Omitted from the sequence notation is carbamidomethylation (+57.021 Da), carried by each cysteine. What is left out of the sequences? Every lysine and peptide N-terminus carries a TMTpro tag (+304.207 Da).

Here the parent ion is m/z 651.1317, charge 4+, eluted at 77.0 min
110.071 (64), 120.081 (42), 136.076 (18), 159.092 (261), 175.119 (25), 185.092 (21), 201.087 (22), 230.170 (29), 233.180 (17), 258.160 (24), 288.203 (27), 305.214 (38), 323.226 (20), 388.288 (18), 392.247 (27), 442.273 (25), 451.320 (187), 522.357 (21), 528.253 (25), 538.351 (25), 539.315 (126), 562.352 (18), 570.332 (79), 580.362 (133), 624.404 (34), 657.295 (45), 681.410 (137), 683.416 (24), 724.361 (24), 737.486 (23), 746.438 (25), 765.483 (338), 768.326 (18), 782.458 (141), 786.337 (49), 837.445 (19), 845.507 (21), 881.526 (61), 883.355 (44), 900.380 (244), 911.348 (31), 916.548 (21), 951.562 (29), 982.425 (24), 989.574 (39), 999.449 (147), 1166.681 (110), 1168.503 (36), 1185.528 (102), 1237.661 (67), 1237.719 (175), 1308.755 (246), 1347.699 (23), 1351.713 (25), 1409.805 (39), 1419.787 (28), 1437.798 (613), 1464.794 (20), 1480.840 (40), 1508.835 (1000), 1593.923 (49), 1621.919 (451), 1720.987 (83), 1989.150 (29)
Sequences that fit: {"KGWGEAAEALVVTTEK": "99%"}
Modified residues: only the fixed ones
Chemical formula: C99[13C]21H196N22[15N]6O34
Backbone bonds with an ion: 11 of 15
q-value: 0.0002
Source protein: Sidekick cell adhesion molecule 2 (Sdk2, A0A0G2K999)
Position in protein: 1384-1399
Taxon: Rattus norvegicus
Fragment ions: y1 at 451.32; y2 at 580.36; y3 at 681.41; y4 at 782.46; y5 at 881.53; b5 at 1166.68; b6 at 1237.72; b7 at 1308.76; b8 at 1437.80; b9 at 1508.84; b10 at 1621.92; b11 at 1720.99; y2-H2O at 562.35; b8-H2O at 1419.79; a8 at 1409.81; a9 at 1480.84; a10 at 1593.92; EA internal at 201.09; imm W at 159.09; cleaved tag at 305.21
Apparently also in the isolation window: SFLIWVNEEDHTR, 3+, precursor 650.67. Ions: y1 at 175.12; y4 at 528.25; b2 at 539.32; y5 at 657.30; b4 at 765.48; y6 at 786.34; y7 at 900.38; b5 at 951.56; y8 at 999.45; y9 at 1185.53

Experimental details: Sampled organism(s): Rattus norvegicus. Recorded for this sample: material: hippocampus; time: aged (70 weeks old at start); tmt mix: ethanol gavage and water gavage rats; fraction: 8. The proteins had been digested by trypsin. The instrument in this experiment was Q Exactive HF.